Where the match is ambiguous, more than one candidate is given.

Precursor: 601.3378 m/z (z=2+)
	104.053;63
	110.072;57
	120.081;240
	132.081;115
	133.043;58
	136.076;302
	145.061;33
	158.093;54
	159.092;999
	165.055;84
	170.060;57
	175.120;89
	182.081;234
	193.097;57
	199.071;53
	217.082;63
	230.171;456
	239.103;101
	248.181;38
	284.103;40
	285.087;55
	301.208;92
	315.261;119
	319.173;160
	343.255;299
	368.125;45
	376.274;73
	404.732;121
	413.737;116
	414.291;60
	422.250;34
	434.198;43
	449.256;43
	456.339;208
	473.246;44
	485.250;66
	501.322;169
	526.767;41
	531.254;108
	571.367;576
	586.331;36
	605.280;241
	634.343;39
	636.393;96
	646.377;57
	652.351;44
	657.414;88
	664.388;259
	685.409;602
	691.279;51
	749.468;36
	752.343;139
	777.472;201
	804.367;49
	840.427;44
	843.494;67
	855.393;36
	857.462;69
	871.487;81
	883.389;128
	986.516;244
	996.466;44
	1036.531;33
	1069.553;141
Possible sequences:
- [TMT6plex]-AISYLVSGY (confidence 0.99)
Mods: a TMT 6/10/11-plex tag on the N-terminus | Formula: C54[13C]4H89N10[15N]O16 | Monoisotopic mass: 1200.6593 Da | Mass error: +1.4 ppm | Backbone bonds with an ion: 7 of 8 | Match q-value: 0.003 | Protein: Pregnancy zone protein-like (PZP, A0ABI7YCX2) | Location: 1011-1019 | Precursor neutral mass: 1200.661 Da
Ions assigned:
182.081 → y1
239.103 → y2
301.208 → b1
414.291 → b2
501.322 → b3
664.388 → b4
777.472 → b5
646.377 → b4-H2O
636.393 → a4
136.076 → Y immonium
230.171 → intact tag

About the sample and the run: Sample species: Felis catus. Protease for the digest: trypsin. Mass spectrometer: Q Exactive.